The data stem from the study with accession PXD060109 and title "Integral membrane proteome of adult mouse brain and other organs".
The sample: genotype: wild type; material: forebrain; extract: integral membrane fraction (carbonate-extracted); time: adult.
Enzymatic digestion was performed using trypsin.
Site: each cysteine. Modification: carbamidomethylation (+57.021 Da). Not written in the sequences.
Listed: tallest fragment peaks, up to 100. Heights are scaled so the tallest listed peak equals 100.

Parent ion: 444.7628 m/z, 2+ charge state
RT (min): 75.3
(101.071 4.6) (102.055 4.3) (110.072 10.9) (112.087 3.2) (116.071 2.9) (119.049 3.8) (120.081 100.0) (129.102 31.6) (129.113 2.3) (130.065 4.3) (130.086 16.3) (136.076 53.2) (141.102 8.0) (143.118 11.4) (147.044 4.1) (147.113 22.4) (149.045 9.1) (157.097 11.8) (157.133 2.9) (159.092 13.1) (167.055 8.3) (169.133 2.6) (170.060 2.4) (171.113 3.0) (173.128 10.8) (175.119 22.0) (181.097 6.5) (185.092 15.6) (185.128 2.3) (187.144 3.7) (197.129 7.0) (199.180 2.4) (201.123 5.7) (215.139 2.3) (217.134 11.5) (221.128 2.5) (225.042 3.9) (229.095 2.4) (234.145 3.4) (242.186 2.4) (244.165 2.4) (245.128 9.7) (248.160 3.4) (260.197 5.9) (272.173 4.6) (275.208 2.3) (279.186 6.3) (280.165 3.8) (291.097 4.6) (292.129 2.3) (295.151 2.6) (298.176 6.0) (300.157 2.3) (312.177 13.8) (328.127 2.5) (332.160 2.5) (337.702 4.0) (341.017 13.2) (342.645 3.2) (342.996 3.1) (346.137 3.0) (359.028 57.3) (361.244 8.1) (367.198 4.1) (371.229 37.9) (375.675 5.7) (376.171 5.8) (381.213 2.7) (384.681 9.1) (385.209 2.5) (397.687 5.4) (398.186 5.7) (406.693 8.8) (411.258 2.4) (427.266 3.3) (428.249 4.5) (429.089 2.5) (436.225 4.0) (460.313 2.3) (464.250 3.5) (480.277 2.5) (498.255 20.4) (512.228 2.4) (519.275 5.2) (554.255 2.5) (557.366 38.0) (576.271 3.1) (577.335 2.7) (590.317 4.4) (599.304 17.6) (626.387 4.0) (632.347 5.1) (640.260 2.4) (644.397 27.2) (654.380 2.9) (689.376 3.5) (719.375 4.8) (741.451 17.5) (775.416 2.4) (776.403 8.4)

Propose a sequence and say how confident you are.
FPSPVTIK [very strong, 99%]

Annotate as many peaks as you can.
m/z 120.081: imm(F)
m/z 557.366: y(5)
m/z 371.229: y(7)++
m/z 129.102: y(1)-H2O
m/z 644.397: y(6)
m/z 147.113: y(1)
m/z 741.451: y(7)
m/z 130.086: y(1)-NH3
m/z 217.134: a(2)
m/z 245.128: b(2)
m/z 361.244: y(3)
m/z 279.186: y(5)++
m/z 298.176: int(PVT)
m/z 260.197: y(2)
m/z 626.387: y(6)-H2O
m/z 280.165: int(PVT-H2O)
m/z 381.213: int(PSPV)
m/z 332.160: b(3)
m/z 385.209: int(SPVT)
m/z 242.186: y(2)-H2O
m/z 411.258: int(PVTI)
m/z 460.313: y(4)

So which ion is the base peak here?
The identity of the m/z 120.081 peak is imm(F): the immonium ion of phenylalanine.